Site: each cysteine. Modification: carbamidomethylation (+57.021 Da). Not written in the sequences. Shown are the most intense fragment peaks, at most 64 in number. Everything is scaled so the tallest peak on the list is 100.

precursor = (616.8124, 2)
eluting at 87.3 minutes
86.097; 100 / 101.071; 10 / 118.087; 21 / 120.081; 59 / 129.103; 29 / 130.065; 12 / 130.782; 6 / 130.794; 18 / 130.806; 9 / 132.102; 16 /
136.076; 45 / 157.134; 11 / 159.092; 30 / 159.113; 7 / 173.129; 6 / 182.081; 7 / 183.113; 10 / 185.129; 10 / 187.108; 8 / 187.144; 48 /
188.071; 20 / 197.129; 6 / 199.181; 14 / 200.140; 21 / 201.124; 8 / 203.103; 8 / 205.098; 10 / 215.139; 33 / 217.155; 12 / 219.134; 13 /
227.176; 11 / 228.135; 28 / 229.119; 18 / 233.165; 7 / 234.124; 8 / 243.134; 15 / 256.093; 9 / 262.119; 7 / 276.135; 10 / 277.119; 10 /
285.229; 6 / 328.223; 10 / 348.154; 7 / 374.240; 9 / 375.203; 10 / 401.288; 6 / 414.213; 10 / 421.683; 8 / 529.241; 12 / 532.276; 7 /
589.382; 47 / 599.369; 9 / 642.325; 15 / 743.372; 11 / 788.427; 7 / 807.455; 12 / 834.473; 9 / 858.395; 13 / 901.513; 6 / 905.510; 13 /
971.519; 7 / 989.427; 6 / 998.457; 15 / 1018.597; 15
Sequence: NLWDLTDASVV (prob. 99%)
Mods: none
Formula: C55H85N13O19
Calculated mass: 1231.6085 Da
Bonds covered: 8 of 10
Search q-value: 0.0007
Protein: Galectin-3-binding protein (LGALS3BP, Q08380)
Species: Homo sapiens
Observed mass: 1231.610 Da
Order not shown by the fragments: N1-L2, A8-S9
Annotation: imm. L/I 86.097; y1 118.087; imm. W 159.092; a2 200.140; y2 217.155; b2 228.135; b3 414.213; b4 529.241; b5 642.325; b6 743.372; b7 858.395; b9-H2O 998.457

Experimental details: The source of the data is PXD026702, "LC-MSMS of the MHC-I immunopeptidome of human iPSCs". The sample originates from Homo sapiens. The experiment did not involve protease digestion of the sample. Instrument | Q Exactive HF.